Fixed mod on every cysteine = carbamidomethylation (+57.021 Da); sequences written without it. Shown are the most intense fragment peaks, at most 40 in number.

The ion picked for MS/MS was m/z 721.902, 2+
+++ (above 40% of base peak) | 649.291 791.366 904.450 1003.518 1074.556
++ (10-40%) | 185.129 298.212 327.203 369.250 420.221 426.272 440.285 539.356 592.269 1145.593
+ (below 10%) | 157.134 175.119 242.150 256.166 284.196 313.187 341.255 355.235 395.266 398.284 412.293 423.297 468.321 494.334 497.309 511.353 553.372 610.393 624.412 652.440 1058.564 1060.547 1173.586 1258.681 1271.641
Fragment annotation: a2 157.134; y1 175.119; b2 185.129; int. AAV 242.150; int. LAA 256.166; int. AVL 284.196; b3 298.212; int. LAAG 313.187; a4 341.255; int. LAAV 355.235; b4 369.250; a5 412.293; y4 420.221; b5 440.285; b6 539.356; y6 592.269; y7 649.291; b7 652.440; y9 791.366; y10 904.450; y11 1003.518; y12 1074.556; y13 1145.593; y14 1258.681
Suggested sequence: ALLAAVLAAGGDSSAR
Confidence: 99%
Mods: none; Bonds covered: 10 of 15; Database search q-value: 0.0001; Taxon: Trichoplusia ni; Measured neutral mass: 1441.789 Da; Residues whose order the peaks leave open: A1-L2, G11-D12, S13-A15

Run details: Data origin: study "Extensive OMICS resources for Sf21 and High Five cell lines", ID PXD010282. Species in the dataset: Spodoptera frugiperda and Trichoplusia ni. The sample: strain: High Five; material: cells; extract: tryptic peptides, high pH reversed-phase prefractionated; method: MaxQuant Andromeda peak list, HCD FTMS. Protease used: trypsin. Charge deconvolution was applied to those fragments whose charge was readable.